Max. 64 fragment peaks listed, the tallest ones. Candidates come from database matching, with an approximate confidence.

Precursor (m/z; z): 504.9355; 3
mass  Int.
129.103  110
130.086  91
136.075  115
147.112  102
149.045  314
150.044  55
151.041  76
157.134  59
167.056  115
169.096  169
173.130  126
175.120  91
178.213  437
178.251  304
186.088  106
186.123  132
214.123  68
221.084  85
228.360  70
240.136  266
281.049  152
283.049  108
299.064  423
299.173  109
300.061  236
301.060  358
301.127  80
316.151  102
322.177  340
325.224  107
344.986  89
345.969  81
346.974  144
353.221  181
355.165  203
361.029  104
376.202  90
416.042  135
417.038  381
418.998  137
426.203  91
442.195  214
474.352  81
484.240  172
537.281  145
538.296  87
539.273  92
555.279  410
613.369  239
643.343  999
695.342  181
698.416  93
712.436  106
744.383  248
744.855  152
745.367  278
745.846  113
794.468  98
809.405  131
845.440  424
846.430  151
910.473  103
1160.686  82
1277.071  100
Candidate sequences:
  ISDPAAITTPQEAAK (prob. 0.99)
Modified residues: none
Chemical formula: C65H109N17O24
Error: +1.0 ppm
Intensity explained: 34%
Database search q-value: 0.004
Order not fixed by the main ion series: I1-D3, P4-A5, P10-A14
Identified fragments:
mz,ion
643.343,y_6
845.440,y_8
555.279,b_6
322.177,y_6^2
240.136,int(PAA)
744.383,y_7
355.165,int(PQE)
353.221,int(PAAI)
484.240,b_5
173.130,a_2
129.103,y_1-18
147.112,y_1
316.151,b_3
130.086,y_1-17

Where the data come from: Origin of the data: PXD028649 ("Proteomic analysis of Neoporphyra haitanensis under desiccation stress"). Organism(s): Pyropia haitanensis. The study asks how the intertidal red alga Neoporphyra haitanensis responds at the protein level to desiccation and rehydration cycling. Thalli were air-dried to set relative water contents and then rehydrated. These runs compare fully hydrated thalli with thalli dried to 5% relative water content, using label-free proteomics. Sample details: material: thalli; treatment: desiccation to 5% relative water content. The proteins underwent trypsin digestion. Fragment spectra were generated by HCD and measured on Orbitrap Fusion Lumos.